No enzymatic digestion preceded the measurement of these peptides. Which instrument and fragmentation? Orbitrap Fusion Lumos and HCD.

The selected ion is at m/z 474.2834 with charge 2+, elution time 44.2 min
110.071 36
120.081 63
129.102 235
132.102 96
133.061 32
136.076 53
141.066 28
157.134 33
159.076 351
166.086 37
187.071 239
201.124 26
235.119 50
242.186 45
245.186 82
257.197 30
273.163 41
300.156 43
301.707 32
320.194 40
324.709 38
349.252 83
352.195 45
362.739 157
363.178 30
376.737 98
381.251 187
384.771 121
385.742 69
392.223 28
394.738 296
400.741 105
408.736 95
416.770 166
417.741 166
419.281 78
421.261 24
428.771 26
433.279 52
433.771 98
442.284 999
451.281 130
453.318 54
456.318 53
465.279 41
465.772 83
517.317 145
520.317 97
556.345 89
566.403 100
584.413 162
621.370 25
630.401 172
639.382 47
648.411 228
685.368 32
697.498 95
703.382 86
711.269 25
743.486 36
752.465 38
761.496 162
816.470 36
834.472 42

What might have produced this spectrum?
DALKKM[+15.9949]LL
Match probability: 99%

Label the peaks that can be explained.
y1 132.102
y2 245.186
y3 392.223
y4 520.317
y5 648.411
y5++ 324.709
y6 761.496
y6++ 381.251
y7++ 416.770
b2 187.071
b3 300.156
b5 556.345
b6 703.382
b6++ 352.195
b7 816.470
b7++ 408.736
y4-CH4SO 456.318
y5-CH4SO 584.413
y6-CH4SO 697.498
y6-CH4SO++ 349.252
y7-CH4SO++ 384.771
b6-CH4SO 639.382
b6-H2O 685.368
b7-CH4SO 752.465
a2 159.076
precursor-CH4SO++ 442.284
precursor-H2O++ 465.279
precursor-NH3++ 465.772
int. LKKM[+15.9949] 517.317

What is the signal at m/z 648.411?
The peak at m/z 648.411 is assigned to y5, which represents the last 5 residues (KKMLL), charge 1+.

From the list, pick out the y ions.
y1, y2, y3, y4, y5, y6 and y7.

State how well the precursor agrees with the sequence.
By calculation the m/z is 474.2833, which means an error of +0.1 ppm.